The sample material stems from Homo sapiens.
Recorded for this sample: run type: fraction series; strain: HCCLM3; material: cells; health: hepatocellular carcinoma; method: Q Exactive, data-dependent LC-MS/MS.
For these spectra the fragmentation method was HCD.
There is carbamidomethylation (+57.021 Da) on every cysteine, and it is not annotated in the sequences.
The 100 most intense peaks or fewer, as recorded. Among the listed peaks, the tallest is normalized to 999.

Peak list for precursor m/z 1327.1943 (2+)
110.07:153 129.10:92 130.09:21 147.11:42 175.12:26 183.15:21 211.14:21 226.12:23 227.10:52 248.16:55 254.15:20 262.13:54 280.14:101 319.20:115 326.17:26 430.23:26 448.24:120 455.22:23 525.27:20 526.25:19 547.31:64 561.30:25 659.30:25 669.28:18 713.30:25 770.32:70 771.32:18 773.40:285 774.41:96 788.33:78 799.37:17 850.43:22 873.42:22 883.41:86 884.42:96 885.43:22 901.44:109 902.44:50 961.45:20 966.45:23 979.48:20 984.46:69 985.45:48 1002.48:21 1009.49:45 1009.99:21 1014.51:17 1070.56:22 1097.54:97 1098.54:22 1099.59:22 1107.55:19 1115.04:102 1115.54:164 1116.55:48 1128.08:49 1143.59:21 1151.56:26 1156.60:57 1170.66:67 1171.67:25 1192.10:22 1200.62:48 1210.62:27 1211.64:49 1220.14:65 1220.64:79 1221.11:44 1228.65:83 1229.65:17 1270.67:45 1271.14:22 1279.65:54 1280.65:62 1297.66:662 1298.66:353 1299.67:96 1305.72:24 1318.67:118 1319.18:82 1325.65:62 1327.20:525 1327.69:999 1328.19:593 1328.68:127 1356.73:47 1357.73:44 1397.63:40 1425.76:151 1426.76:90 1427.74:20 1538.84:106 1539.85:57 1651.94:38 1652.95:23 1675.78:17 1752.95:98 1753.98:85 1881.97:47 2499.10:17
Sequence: LTGAGGGGCGITLLKPGLEQPEVEATK 0.99
PTMs: only the fixed ones
Monoisotopic mass: 2652.3793 Da
Precursor mass error: -2.0 ppm
Share of listed intensity explained: 82%
Protein's organism: Homo sapiens
Order not shown by the fragments: G3-G7, G8-G10, L18-E19, P21-E22
Peak annotations: 1327.69 is parent(2+) iso1, 1297.66 is y(12), 1328.19 is parent(2+) iso2, 1327.20 is parent(2+), 1298.66 is y(12) iso1, 773.40 is y(7), 1115.54 is b(13), 1425.76 is y(13), 1328.68 is parent(2+) iso3, 448.24 is y(4), 1318.67 is parent-17(2+), 319.20 is y(3), 901.44 is b(11), 1538.84 is y(14), 1752.95 is b(19), 1097.54 is b(13)-18, 1299.67 is y(12) iso2, 774.41 is y(7) iso1, 884.42 is b(11)-18 iso1, 129.10 is y(1)-18, 1426.76 is y(13) iso1, 883.41 is b(11)-18, 1228.65 is b(14), 1319.18 is parent-17(2+) iso1, 1220.64 is y(25)(2+) iso1, 788.33 is b(10), 770.32 is b(10)-18, 984.46 is b(12)-18, 1220.14 is y(25)(2+), 547.31 is y(5), 1280.65 is y(12)-17, 1539.85 is y(14) iso1, 248.16 is y(2), 1279.65 is y(12)-18, 227.10 is int. PE, 902.44 is b(11) iso1, 1211.64 is y(25)-17(2+), 1200.62 is y(11), 1116.55 is b(13) iso1, 1356.73 is b(15), 1270.67 is y(26)(2+), 1357.73 is b(15) iso1, 147.11 is y(1), 1651.94 is y(15), 1210.62 is b(14)-18, 326.17 is int. PEV, 430.23 is y(4)-18, 713.30 is b(9)-18, 1652.95 is y(15) iso1, 226.12 is int. QP, 455.22 is int. PEVE, 1098.54 is b(13)-18 iso1, 885.43 is b(11)-18 iso2, 1070.56 is y(20)(2+), 1002.48 is b(12), 1143.59 is y(10), 130.09 is y(1)-17, 254.15 is b(3)-18, 525.27 is int. PGLEQ, 526.25 is int. PEVEA, 771.32 is b(10)-18 iso1, 1229.65 is b(14) iso1